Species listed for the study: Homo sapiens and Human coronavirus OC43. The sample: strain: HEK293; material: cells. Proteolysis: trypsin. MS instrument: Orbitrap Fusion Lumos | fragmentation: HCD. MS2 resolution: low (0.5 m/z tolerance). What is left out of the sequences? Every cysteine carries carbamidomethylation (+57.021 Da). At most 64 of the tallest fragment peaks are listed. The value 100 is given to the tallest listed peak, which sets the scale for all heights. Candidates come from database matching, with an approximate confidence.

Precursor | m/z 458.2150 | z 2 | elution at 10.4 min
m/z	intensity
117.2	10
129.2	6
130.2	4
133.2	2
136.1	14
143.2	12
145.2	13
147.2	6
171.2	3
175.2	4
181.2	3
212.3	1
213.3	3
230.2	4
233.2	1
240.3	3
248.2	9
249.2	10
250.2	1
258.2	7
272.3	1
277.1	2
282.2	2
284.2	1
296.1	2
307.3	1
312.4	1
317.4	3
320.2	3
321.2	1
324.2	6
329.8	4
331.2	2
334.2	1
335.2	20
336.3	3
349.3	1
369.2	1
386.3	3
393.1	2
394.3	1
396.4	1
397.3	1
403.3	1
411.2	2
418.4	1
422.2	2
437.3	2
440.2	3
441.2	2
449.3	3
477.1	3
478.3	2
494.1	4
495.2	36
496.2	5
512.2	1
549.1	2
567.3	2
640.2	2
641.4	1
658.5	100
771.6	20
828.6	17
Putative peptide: SGLYCSTK
ID confidence: very strong
Other possibilities: none
Mods: only the fixed ones | Calculated monoisotopic mass: 914.4168 Da | Error: -1.4 ppm | Intensity explained: 71% | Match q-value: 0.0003 | Source protein: Growth factor receptor-bound protein 10 (GRB10, Q13322) | Protein positions: 317-324 | Organism: Homo sapiens | Residues the ladder does not order: none
Marked peaks: [(658.5, "y5"), (495.2, "y4"), (771.6, "y6"), (335.2, "y3"), (828.6, "y7"), (136.1, "Y immonium"), (145.2, "b2"), (117.2, "a2"), (248.2, "y2"), (258.2, "b3"), (147.2, "y1"), (129.2, "y1-H2O"), (496.2, "y4 13C"), (329.8, "y5(2+)"), (386.3, "y6(2+)"), (240.3, "b3-H2O"), (449.3, "parent-H2O(2+)"), (317.4, "y3-H2O")]